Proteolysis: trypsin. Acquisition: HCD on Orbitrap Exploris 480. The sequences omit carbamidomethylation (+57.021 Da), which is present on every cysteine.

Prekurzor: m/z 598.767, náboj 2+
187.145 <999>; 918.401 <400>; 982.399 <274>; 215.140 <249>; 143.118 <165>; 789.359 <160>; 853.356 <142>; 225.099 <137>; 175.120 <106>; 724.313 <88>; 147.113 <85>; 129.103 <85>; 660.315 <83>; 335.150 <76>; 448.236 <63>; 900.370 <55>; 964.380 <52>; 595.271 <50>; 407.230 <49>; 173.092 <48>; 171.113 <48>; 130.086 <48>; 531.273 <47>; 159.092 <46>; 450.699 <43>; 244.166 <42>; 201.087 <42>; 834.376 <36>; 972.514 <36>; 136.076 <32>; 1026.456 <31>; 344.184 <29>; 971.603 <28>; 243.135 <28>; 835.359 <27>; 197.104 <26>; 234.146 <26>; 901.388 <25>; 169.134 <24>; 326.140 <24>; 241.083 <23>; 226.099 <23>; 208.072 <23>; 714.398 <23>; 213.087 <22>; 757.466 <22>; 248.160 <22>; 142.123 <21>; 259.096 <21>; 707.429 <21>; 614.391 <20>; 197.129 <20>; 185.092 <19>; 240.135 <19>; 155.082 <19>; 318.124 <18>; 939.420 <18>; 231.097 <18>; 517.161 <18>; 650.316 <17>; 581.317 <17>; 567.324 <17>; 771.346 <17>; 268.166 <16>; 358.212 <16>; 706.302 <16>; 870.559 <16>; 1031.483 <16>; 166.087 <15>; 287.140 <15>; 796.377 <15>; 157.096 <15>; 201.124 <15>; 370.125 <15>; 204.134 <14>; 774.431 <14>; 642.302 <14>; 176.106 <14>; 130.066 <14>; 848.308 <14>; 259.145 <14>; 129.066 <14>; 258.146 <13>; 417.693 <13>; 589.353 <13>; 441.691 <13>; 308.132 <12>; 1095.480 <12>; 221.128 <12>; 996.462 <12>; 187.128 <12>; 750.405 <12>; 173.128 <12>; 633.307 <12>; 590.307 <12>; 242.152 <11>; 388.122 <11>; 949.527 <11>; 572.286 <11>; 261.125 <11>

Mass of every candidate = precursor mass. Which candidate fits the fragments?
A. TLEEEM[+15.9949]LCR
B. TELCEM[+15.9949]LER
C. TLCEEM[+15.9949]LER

A
Matched b and y fragment ions: 10 for A, 5 for B and 4 for C.

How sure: 99%
Ion assignments: 175.12 = y1; 187.15 = a2; 197.13 = b2-18; 215.14 = b2; 243.14 = int. LE; 261.13 = int. M[+15.9949]L; 318.12 = y2-17; 335.15 = y2; 344.18 = b3; 448.24 = y3; 531.27 = y4-64; 595.27 = y4; 660.32 = y5-64; 706.30 = y5-18; 724.31 = y5; 789.36 = y6-64; 853.36 = y6; 918.40 = y7-64; 964.38 = y7-18; 982.40 = y7; 1031.48 = y8-64; 1095.48 = y8